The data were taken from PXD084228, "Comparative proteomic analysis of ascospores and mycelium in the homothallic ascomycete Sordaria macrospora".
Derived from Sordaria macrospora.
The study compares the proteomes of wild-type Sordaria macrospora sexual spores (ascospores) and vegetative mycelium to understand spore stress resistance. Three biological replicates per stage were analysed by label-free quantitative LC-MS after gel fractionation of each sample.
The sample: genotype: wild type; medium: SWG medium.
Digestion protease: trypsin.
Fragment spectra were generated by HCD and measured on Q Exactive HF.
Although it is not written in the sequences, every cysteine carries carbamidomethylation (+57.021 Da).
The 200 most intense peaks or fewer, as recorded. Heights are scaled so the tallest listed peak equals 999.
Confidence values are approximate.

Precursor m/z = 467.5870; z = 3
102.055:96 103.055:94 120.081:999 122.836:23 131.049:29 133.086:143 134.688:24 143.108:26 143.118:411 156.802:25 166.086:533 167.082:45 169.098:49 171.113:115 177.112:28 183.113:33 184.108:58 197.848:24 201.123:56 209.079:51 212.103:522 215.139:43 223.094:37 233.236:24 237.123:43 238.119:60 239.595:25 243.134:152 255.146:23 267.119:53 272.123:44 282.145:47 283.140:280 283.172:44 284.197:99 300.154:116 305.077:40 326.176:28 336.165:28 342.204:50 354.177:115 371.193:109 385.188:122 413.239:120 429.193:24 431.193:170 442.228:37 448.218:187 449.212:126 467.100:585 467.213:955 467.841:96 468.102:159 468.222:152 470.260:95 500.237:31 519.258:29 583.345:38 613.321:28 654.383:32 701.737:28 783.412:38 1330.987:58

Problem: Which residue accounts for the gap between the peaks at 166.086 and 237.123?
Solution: The spacing comes out at 71.037. That corresponds to alanine (A), residue mass 71.037.

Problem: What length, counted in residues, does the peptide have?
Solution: The peptide has 14 residues.

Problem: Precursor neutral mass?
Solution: 1399.739 Da = 3 × (m/z − 1.00728).

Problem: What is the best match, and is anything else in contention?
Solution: GLIEVAAEVAPNAF
Chance of being right: 0.99

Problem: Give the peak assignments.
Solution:
120.08 → immonium F
166.09 → y1
212.10 → internal-PN
143.12 → a2
283.14 → internal-APN
448.22 → y4
431.19 → y4-NH3
243.13 → internal-IE
413.24 → b4
300.15 → internal-EVA
171.11 → b2
354.18 → internal-APNA
371.19 → internal-EVAA
284.20 → b3
102.06 → immonium E
184.11 → internal-PN-CO
342.20 → internal-IEV
169.10 → internal-AP
282.15 → internal-EVA-H2O
272.12 → internal-AAE
237.12 → y2
215.14 → internal-IE-CO
583.35 → b6
654.38 → b7
519.26 → y5